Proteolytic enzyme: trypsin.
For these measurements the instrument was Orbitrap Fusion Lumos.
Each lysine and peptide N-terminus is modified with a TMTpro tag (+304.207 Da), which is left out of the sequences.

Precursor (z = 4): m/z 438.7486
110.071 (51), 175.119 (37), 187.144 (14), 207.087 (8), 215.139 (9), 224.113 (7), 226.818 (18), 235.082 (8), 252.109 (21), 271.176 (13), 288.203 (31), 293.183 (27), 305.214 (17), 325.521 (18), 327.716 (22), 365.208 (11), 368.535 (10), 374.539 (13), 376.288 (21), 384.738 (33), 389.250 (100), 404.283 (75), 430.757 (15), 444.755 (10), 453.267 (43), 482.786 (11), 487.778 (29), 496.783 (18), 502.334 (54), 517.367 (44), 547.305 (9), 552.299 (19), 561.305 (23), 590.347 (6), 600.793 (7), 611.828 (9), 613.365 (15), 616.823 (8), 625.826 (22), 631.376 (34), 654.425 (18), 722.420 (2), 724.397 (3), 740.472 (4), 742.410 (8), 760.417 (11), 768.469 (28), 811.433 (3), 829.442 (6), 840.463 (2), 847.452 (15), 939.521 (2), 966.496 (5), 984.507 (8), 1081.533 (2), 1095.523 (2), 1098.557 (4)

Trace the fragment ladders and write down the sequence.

For the precursor at m/z 438.7486 in charge state 4+, the neutral mass is 1750.965 Da.

y ions read from the C-terminal end; the starting point is water plus a proton (19.018):
y1 175.119: +156.101 = R
y2 288.203: +113.084 = L/I
y3 389.250: +101.047 = T
y4 502.334: +113.084 = L/I
y5 631.376: +129.042 = E
y6 760.417: +129.041 = E
y7 847.452: +87.035 = S
y8 984.507: +137.055 = H
y9 1098.557: +114.050 = N
Remaining mass between the last y ion and MH+: 653.42 = unidentified residues

For the b series, read from the N-terminus and start from a proton (1.007):
b1 404.283: +403.276 = V with the terminal +304.21
b2 517.367: +113.084 = L/I
b3 654.425: +137.058 = H
b4 768.469: +114.044 = N

The match is VLHNHSEELTLR (calculated mass 1750.965 Da). Note that the steps do not separate L from I.

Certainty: very high, 99%
What each peak is:
- y_3+, 389.250
- b_1+, 404.283
- y_4+, 502.334
- immonium H, 110.071
- b_2+, 517.367
- b_5++, 453.267
- y_1+, 175.119
- y_5+, 631.376
- b_4++, 384.738
- y_2+, 288.203
- b_6-H2O++, 487.778
- b_4+, 768.469
- b_7++, 561.305
- b_8++, 625.826
- b_3++, 327.716
- a_1+, 376.288
- internal HN, 252.109
- b_7-H2O++, 552.299
- b_3+, 654.425
- b_6++, 496.783
- whole tag, 305.214
- y_7+, 847.452
- y_5-H2O+, 613.365
- internal LT-CO, 187.144
- y_2-NH3+, 271.176
- b_7+++, 374.539
- y_6+, 760.417
- b_5-NH3++, 444.755
- internal LT, 215.139
- y_8+, 984.507
- b_8-H2O++, 616.823
- y_6-H2O+, 742.410
- internal HN-CO, 224.113
- y_7-H2O+, 829.442
- y_8-H2O+, 966.496
- y_9+, 1098.557
- a_4+, 740.472
- y_9-NH3+, 1081.533